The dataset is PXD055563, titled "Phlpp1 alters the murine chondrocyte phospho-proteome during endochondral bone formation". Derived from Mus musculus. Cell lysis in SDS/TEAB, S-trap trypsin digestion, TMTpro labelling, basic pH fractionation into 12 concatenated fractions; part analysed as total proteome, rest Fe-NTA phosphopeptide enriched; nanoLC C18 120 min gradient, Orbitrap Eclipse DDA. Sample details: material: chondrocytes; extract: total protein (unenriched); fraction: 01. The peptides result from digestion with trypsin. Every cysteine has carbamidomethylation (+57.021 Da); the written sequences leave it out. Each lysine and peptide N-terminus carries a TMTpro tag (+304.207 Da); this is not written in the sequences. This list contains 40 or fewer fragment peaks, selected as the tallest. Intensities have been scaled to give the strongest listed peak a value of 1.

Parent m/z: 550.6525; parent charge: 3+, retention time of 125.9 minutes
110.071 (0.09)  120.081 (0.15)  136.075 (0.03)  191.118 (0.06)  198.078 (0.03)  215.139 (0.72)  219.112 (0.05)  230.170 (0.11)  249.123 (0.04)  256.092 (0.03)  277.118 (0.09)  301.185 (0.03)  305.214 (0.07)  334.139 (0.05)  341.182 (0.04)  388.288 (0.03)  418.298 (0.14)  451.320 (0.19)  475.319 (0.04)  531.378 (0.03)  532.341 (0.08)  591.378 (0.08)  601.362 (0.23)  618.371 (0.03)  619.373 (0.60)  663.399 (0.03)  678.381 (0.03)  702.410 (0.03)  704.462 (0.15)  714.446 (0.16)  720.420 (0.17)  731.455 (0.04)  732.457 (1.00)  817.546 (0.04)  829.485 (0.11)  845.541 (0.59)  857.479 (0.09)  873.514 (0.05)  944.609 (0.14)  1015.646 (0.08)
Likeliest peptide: LGGSLIVAFEGSPV
Confidence in the match: firm, 99%
Elemental formula: C70[13C]7H125N15[15N]2O22 | Mass error: -0.2 ppm | Explained intensity: 80% | Backbone bonds with an ion: 9 of 13 | Neutral mass: 1648.936 Da | Stretches of unproven order: F9-S12, P13-V14
Labelled peaks:
immonium F	120.08
int AF-CO	191.12
y2	215.14
int AF	219.11
int FE-CO	249.12
int FE	277.12
whole tag	305.21
int FEG	334.14
y4-H2O	341.18
b1	418.30
b2	475.32
b3	532.34
a4	591.38
b4-H2O	601.36
b4	619.37
a5	704.46
b5-H2O	714.45
b5	732.46
a6	817.55
b6	845.54
b7	944.61
b8	1015.65